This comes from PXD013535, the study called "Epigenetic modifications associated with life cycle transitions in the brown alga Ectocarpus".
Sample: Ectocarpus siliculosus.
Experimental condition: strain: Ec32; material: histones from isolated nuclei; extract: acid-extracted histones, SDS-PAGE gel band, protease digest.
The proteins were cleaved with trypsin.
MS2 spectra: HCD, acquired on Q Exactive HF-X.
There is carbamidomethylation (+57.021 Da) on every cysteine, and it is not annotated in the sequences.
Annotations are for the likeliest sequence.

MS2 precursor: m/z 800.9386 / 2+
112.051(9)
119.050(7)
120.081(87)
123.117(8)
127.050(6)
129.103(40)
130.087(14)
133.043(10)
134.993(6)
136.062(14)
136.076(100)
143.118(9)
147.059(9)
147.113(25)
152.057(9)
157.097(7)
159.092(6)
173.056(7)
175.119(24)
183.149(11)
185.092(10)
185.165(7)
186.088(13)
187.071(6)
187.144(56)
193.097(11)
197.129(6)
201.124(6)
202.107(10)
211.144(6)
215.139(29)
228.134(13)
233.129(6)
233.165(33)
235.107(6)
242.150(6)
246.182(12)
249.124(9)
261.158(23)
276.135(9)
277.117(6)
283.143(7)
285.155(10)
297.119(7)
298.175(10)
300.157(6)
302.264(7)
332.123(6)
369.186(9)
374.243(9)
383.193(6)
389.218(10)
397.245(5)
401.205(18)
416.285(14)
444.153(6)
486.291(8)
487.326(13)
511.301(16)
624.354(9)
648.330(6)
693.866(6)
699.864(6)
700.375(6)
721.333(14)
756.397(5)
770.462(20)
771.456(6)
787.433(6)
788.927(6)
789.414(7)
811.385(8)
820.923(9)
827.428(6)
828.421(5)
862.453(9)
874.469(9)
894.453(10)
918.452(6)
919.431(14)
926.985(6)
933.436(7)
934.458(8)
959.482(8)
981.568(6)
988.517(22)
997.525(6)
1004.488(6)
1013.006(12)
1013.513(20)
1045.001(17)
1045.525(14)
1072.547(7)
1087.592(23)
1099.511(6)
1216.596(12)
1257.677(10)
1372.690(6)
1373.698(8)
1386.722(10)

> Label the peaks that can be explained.
147.113	y1+ +K
261.158	y3+ +GG
374.243	y4+ +I
511.301	y5+ +H
787.433	y7+ +YI
874.469	y8+ +S
988.517	y9+ +N
1087.592	y10+ +V
1257.677	y12+ +GI
1386.722	y13+ +E
693.866	y13++
215.139	b2+ +TI
401.205	b4+ +EG
129.103	y1-H2O+
130.087	y1-NH3+
197.129	b2-H2O+
383.193	b4-H2O+
959.482	b9-H2O+
1072.547	b10-H2O+
187.144	a2+
228.134	internal-IGG
300.157	internal-IEG
136.076	immonium Y

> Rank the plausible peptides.
TIEGIVNSYIHIGGK
Confidence: 0.99
Lower-ranked matches: none

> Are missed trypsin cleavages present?
No site was missed.

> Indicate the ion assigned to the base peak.
m/z 136.076 is due to immonium Y, that is, the immonium ion of tyrosine.